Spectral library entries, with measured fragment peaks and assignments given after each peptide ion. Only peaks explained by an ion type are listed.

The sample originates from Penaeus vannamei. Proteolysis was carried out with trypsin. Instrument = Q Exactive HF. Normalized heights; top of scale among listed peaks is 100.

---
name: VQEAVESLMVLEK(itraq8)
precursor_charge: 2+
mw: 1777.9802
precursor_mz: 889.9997
mzs: [451.316,228.134,693.443,580.360,357.177,428.213,923.552,329.145,792.517,211.107,300.154,1252.716,411.181,1123.673,1036.643,562.354,101.071,282.144,410.201]
intensities: [100,76,54,47,46,45,37,34,32,22,21,21,21,16,14,11,10,9,8]
ion: ["y1","b2","y3","y2","b3","b4","y5","int(QEA)","y4","b2-NH3","int(EAV)","y8","b4-NH3","y7","y6","y2-H2O","imm Q","int(EAV-H2O)","b4-H2O"]
Certainty: secure, 99%

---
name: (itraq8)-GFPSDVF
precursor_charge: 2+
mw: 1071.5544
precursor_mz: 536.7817
mzs: [509.296,808.407,166.086,362.227,481.301,265.154,693.380]
intensities: [100,95,58,45,41,6,6]
ion: ["b2","b5","y1","b1","a2","y2","b4"]
Certainty: secure, 98%